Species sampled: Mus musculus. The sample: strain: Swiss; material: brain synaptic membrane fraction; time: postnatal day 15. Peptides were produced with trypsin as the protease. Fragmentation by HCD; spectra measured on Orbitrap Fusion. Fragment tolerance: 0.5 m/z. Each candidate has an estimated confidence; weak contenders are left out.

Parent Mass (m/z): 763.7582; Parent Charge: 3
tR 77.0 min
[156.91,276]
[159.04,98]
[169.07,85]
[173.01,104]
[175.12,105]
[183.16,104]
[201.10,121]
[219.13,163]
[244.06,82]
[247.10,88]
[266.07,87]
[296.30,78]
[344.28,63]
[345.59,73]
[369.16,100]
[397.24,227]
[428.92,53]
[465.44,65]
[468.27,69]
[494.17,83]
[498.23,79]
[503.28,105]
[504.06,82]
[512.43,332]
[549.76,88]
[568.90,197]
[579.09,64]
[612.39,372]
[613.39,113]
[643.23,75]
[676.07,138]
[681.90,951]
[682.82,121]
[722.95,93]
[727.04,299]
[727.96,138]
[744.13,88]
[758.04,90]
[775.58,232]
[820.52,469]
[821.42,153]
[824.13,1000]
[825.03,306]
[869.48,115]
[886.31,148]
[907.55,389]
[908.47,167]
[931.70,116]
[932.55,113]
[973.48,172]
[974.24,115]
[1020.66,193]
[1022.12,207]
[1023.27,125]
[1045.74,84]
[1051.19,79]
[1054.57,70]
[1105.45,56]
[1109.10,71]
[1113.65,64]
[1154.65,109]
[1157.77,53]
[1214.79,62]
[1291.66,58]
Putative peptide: VFPPAMPPPPTHLSPALAPVPR
Certainty: 0.99
Mods: none | Chemical formula: C109H169N27O25S | Theoretical neutral mass: 2288.2504 Da | Error: +1.0 ppm | Intensity explained: 53% | Backbone bonds with an ion: 12 of 21 | From protein: E3 ubiquitin-protein ligase TRIM9 (Trim9, Q8C7M3) | Position in protein: 101-122 | Taxon: Mus musculus | Order taken from the database: V1-F2, P4-A5, P9-T11, P15-A18, P19-P21
Fragment matches: y1 at 175.12, a2 at 219.13, b2 at 247.10, b3 at 344.28, y4 at 468.27, b5-H2O at 494.17, b5 at 512.43, y16+++ at 549.76, b6 at 643.23, y20+++ at 681.90, y14++ at 727.04, p-H2O+++ at 758.04, y15++ at 775.58, y8 at 820.52, y8 isotope at 821.42, y16++ at 824.13, y9 at 907.55, y9 isotope at 908.47, y19++ at 973.48, y10 at 1020.66, y20++ at 1022.12, y11 at 1157.77